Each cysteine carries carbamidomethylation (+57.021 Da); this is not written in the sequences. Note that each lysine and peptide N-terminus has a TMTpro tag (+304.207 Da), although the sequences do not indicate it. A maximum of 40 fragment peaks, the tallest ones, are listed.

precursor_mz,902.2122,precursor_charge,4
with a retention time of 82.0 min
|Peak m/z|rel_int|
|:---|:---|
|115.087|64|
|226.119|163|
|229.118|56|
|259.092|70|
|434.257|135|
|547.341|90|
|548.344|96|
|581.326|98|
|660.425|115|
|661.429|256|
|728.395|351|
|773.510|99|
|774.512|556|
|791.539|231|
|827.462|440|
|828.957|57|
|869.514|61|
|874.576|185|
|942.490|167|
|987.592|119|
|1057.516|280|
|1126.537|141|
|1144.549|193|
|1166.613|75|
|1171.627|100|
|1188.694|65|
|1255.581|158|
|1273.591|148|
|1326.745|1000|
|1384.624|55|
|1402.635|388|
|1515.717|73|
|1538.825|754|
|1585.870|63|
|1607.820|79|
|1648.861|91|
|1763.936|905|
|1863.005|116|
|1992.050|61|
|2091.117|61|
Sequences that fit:
* EFFVDDSEEIVEVPQPDPNQPKPEGR - confident
Modified residues: only the fixed ones
Molecular formula: C148[13C]14H247N35[15N]4O53
Share of listed intensity explained: 74%
Bonds covered: 16 of 25
From protein: Disco-interacting protein 2 homolog B (Dip2b, A0ABK0M0J6)
Taxon: Rattus norvegicus
Observed mass: 3604.820 Da
Labelled peaks:
* 1326.745 = y(9)+
* 1763.936 = y(13)+
* 1538.825 = y(11)+
* 827.462 = b(4)+
* 1402.635 = b(9)+
* 728.395 = b(3)+
* 1057.516 = b(6)+
* 1144.549 = b(7)+
* 942.490 = b(5)+
* 226.119 = internal PQ
* 1255.581 = b(8)-H2O+
* 1273.591 = b(8)+
* 1126.537 = b(7)-H2O+
* 434.257 = b(1)+
* 987.592 = y(6)+
* 1863.005 = y(14)+
* 581.326 = b(2)+
* 1648.861 = y(12)-H2O+
* 1515.717 = b(10)+
* 259.092 = internal EE
* 2091.117 = y(16)+
* 869.514 = internal PNQPK
* 1992.050 = y(15)+
* 229.118 = internal VE
* 1384.624 = b(9)-H2O+

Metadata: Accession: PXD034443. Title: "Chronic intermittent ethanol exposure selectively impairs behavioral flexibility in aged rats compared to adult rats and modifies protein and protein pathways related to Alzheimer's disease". Organism(s): Rattus norvegicus. Peptides were produced with trypsin as the protease. Spectrometer: Q Exactive HF.